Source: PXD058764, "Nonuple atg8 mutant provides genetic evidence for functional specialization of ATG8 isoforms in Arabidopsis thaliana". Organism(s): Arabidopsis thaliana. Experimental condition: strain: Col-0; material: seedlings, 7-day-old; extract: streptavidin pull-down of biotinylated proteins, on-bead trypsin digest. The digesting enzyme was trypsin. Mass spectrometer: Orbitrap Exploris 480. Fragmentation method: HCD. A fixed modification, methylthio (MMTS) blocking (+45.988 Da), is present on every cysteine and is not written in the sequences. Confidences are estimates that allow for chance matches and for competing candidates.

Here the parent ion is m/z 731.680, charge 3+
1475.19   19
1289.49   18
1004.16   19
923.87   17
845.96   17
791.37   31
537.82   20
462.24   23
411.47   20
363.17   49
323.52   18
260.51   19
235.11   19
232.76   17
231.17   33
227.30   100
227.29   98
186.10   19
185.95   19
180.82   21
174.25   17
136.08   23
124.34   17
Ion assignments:
* 231.17 = y2+
* 235.11 = b2+
* 363.17 = b3+
* 462.24 = b4+
* 791.37 = b7+
* 136.08 = imm Y
Candidate: YAQVTNNPENDGCINAVLLV (0.90)
Mods: only the fixed ones
Formula: C93H149N25O32S2
Share of listed intensity explained: 27%
Neutral mass: 2192.018 Da
Residues whose order the peaks leave open: Y1-A2, T5-N7, P8-L18, L19-V20